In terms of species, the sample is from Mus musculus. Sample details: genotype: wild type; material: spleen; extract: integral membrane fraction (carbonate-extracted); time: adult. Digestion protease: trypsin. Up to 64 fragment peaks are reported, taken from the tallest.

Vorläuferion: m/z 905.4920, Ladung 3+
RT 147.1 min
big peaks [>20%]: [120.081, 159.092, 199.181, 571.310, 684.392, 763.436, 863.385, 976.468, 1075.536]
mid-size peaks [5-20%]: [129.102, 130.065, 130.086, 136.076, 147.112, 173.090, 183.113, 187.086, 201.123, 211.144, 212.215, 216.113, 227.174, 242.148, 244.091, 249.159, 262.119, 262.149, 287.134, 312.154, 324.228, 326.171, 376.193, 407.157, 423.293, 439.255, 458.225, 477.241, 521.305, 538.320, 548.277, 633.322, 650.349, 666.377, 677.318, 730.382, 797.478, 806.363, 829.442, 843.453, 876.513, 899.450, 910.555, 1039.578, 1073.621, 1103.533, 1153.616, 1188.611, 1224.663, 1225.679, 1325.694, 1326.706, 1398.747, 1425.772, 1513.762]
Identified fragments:
mz,ion
262.149,y2 +SR
376.193,y3 +N
477.241,y4 +T
548.277,y5 +A
677.318,y6 +E
806.363,y7 +E
863.385,y8 +G
976.468,y9 +L
1075.536,y10 +V
1188.611,y11 +L
1398.747,y13 +PL
1513.762,y14 +D
458.225,b4
571.310,b5 +L
684.392,b6 +L
797.478,b7 +L
910.555,b8 +L
1073.621,b9 +Y
312.154,b3-H2O
666.377,b6-H2O
173.090,internal-AT
199.181,internal-LL-CO
211.144,internal-PL
227.174,internal-LL
242.148,internal-LQ
244.091,internal-QD
287.134,internal-ATN
324.228,internal-PLL
326.171,internal-DPL
407.157,internal-YQD
423.293,internal-PLLV
439.255,internal-DPLL
136.076,Imm-Y
Proposed peptide: DTLQLLLLYQDPLLVLGEEATNSR
Estimated probability: 99%
Modifications: none; Monoisotopic mass: 2713.4538 Da; Explained intensity: 60%; Bond coverage: 18 of 23; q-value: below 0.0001; Source protein: P2X purinoceptor 7 (P2rx7, Q9Z1M0); Residues: 521-544; Protein's organism: Mus musculus; Precursor neutral mass: 2713.454 Da; Residues whose order the peaks leave open: D1-Q4, P12-L13, S23-R24